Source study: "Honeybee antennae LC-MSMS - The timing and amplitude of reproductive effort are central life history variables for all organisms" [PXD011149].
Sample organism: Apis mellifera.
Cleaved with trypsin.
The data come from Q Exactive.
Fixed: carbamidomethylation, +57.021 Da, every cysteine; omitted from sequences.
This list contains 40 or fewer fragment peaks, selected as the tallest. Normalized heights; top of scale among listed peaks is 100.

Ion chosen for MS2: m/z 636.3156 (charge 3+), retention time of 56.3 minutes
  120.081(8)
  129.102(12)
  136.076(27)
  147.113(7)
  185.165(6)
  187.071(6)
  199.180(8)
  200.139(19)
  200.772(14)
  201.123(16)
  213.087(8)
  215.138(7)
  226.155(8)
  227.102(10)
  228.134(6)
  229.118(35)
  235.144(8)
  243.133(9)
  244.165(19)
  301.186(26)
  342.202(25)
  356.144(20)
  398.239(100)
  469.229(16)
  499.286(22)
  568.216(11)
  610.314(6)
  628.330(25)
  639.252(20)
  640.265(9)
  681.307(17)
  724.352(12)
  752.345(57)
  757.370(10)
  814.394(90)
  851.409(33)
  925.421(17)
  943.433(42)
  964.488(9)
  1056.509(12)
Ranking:
* APDPEEIVLEGEETPGPK (confident, 99%)
Modified residues: none
Molecular formula: C83H131N19O32
Calculated mass: 1905.9208 Da
Matched intensity: 77%
Bond coverage: 11 of 17
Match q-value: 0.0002
Order taken from the database: A1-I7
Fragment ions:
  398.239 y4
  814.394 y8
  752.345 b7
  943.433 y9
  851.409 b8
  301.186 y3
  342.202 internal EIV
  628.330 y6
  499.286 y5
  356.144 internal PEE
  244.165 y2
  681.307 internal PDPEEI
  925.421 y9-H2O
  469.229 internal PEEI
  129.102 y1-H2O
  1056.509 y10
  724.352 a7
  757.370 y7
  227.102 internal PE
  964.488 b9
  243.133 internal EI
  213.087 internal PD
  226.155 y2-H2O
  215.138 internal EI-CO
  147.113 y1
  187.071 internal EG
  610.314 y6-H2O